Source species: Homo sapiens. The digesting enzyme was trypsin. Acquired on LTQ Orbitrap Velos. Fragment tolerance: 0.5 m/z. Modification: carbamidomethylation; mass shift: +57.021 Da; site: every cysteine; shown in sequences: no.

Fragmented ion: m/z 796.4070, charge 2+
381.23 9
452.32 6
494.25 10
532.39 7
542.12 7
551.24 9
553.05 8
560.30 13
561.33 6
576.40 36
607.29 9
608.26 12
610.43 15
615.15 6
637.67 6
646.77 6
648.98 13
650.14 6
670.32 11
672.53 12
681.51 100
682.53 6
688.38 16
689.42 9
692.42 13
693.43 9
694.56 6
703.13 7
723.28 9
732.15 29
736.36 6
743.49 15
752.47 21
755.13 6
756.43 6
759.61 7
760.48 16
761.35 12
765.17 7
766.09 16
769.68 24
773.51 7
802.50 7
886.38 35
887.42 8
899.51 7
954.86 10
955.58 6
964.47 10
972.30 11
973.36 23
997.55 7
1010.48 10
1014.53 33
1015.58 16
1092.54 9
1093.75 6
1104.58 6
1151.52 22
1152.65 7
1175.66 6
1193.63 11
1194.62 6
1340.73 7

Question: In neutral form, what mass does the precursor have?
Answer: The calculation (m/z − 1.00728) × 2 returns 1590.799 Da.

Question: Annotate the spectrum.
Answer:
y3 381.23
y4 452.32
y6 610.43
y7 773.51
y8 886.38
y9 1014.53
y10 1151.52
y10++ 576.40
y12++ 681.51
y13++ 732.15
y7-NH3 756.43
y9-NH3 997.55
y12-H2O++ 672.53
b5-H2O 560.30
b6-H2O 688.38
b7-NH3 802.50
b8-H2O 964.47
b11-H2O 1193.63
b12-H2O 1340.73
b5-H2O isotope 561.33
y8 isotope 887.42
y9 isotope 1015.58
y10 isotope 1152.65

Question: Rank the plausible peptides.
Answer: ETPLHQLYSAAFSK (prob. 0.99)

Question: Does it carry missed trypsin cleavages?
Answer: Missed cleavages: none.

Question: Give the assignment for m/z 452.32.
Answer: Ion: y4. m/z: 452.32. Corresponds to the last 4 residues (AFSK), charge 1+.

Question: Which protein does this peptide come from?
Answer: Inactive serine protease PAMR1 (PAMR1, Q6UXH9), residues 368 to 381.